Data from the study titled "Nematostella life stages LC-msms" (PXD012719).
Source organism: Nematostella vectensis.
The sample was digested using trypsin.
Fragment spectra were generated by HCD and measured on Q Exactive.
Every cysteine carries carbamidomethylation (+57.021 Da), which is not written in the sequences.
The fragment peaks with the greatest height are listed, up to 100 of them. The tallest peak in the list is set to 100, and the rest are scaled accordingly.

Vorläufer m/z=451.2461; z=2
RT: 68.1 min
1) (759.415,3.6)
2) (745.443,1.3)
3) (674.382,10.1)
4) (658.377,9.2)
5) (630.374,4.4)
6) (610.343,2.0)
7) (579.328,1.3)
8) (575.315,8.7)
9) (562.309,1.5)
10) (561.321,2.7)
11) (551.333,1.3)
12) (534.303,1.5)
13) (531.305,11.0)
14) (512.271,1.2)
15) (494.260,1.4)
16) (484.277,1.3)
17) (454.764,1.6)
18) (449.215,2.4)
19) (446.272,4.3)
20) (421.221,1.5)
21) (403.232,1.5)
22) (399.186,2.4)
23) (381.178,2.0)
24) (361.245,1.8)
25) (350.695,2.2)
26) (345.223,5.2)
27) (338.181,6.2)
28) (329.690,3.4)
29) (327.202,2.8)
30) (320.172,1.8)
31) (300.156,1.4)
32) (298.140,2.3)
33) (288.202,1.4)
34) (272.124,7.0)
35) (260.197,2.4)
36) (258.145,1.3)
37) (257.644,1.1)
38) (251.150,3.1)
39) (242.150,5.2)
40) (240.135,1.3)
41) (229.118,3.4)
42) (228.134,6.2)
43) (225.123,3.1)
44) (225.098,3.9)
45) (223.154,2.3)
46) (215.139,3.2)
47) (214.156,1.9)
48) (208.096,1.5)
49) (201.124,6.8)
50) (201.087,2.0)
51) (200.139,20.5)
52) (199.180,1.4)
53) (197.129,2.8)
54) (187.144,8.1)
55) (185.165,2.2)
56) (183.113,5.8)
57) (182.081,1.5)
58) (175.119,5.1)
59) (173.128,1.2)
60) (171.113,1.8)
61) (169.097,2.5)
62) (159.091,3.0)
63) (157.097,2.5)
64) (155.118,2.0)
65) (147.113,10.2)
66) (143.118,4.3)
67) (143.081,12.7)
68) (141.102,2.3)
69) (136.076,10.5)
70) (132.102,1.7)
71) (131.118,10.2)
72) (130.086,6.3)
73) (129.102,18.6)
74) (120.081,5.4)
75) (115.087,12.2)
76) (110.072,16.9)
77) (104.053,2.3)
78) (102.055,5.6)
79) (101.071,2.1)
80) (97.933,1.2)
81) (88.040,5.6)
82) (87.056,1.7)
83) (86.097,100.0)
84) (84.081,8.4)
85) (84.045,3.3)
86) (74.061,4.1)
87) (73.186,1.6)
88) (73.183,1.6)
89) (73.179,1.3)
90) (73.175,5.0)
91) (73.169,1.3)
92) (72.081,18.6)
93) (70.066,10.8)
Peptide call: AAEVWGIR
Assignment confidence: more likely than not, 80%
Measured neutral mass: 900.478 Da
What each peak is: 86.097 -> imm L/I; 72.081 -> imm V; 143.081 -> b2; 115.087 -> a2; 531.305 -> y4; 272.124 -> b3; 102.055 -> imm E; 345.223 -> y3; 175.119 -> y1; 630.374 -> y5; 759.415 -> y6; 84.045 -> imm E-H2O; 159.091 -> imm W; 300.156 -> internal AEV; 288.202 -> y2; 257.644 -> y4-NH3²⁺